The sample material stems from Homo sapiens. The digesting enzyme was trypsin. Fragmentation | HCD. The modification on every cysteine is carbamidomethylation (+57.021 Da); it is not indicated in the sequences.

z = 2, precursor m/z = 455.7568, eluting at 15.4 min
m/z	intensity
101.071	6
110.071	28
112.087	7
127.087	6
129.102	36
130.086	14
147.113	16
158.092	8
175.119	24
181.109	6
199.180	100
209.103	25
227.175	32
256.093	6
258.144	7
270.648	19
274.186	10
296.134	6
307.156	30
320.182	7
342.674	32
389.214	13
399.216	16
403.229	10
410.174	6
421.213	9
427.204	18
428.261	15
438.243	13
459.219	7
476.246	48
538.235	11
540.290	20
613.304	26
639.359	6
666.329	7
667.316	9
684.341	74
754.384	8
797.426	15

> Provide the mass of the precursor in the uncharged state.
Multiplying (m/z − 1.00728) by 2 gives a neutral mass of 909.499 Da.

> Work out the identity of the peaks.
199.180 -> a2 | 684.341 -> y6 | 476.246 -> y4 | 129.102 -> y1-H2O | 342.674 -> y6²⁺ | 227.175 -> b2 | 307.156 -> y5²⁺ | 110.071 -> immonium H | 613.304 -> y5 | 209.103 -> AH internal | 147.113 -> y1 | 399.216 -> y7²⁺ | 797.426 -> y7 | 130.086 -> y1-NH3 | 389.214 -> y3 | 667.316 -> y6-NH3 | 666.329 -> y6-H2O | 258.144 -> y2-NH3 | 459.219 -> y4-NH3 | 410.174 -> AHSN internal | 101.071 -> immonium Q | 296.134 -> AHS internal | 181.109 -> AH-CO internal

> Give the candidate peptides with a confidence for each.
IIAHSNQK [0.99]